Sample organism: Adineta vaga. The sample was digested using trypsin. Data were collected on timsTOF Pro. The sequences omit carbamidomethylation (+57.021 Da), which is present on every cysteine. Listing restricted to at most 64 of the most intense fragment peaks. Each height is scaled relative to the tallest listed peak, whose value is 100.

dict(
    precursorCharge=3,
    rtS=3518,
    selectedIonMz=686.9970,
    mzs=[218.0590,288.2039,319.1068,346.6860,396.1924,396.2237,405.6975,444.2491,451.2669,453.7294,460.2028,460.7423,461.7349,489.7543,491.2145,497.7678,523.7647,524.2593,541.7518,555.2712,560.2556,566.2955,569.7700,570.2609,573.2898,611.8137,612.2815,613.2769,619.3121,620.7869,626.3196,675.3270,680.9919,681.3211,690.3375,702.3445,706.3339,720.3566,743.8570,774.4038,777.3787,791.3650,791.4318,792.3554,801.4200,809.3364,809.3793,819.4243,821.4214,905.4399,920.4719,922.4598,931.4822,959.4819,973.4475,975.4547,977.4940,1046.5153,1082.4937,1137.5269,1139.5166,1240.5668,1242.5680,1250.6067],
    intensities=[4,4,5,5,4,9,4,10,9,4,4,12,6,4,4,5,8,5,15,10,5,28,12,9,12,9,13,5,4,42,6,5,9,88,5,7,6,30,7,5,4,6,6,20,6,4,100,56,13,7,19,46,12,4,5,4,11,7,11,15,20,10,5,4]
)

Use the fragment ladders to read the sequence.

The precursor at m/z 686.9970, charge 3+, has a neutral mass of 2057.969 Da.

The y ions, taken from the C-terminus, build up from water plus a proton (19.018):
y2 288.2039: +269.1861 = tentatively L/I + R, order unknown
y3 451.2669: +163.0630 = Y
y4 566.2955: +115.0286 = D
y5 681.3211: +115.0256 = D
y6 809.3793: +128.0582 = Q
y7 922.4598: +113.0805 = L/I
y8 1082.4937: +160.0339 = C(+57.02)
y9 1139.5166: +57.0229 = G
y10 1240.5668: +101.0502 = T
The gap from the last y ion to the whole peptide (MH+) is 818.41, which corresponds to an unresolved gap

Beginning at a proton (1.007), read the b ions from the N-terminus:
b ion 444.2491: +443.2418 = an unresolved gap
b ion 573.2898: +129.0407 = E
b ion 720.3566: +147.0668 = F
b ion 819.4243: +99.0677 = V
b ion 920.4719: +101.0476 = T
b ion 977.4940: +57.0221 = G
b ion 1137.5269: +160.0329 = C(+57.02)
b ion 1250.6067: +113.0798 = L/I

Result: {443.2418}EFVTGCLQDDY{269.1861}, incomplete where a mass is shown. L is written for L/I.

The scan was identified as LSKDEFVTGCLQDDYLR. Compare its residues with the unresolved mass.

443.2418: LSKD, 443.238 by calculation
269.1861: LR, 269.185 by calculation
Its calculated mass is 2057.973 Da, and the precursor gives 2057.969.

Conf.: 99%
Matched peaks: int(GC) 218.06, y2 288.20, int(TGC) 319.11, y6-H2O^2 396.19, b4 444.25, y3 451.27, int(SKDE) 460.20, b8^2 460.74, y7^2 461.73, int(DEFV) 491.21, y8^2 541.75, b5-H2O 555.27, b10-H2O^2 560.26, y4 566.30, y9^2 570.26, b5 573.29, y10^2 620.79, parent-H2O^3 680.99, y5 681.32, b6-H2O 702.34, b6 720.36, y12^2 743.86, y6-H2O 791.37, a7 791.43, y6-NH3 792.36, b7-H2O 801.42, y6 809.38, b7 819.42, y7-NH3 905.44, b8 920.47, y7 922.46, b9-H2O 959.48, y16^2 973.45, b9 977.49, y8 1082.49, b10 1137.53, y9 1139.52, y10 1240.57, b11 1250.61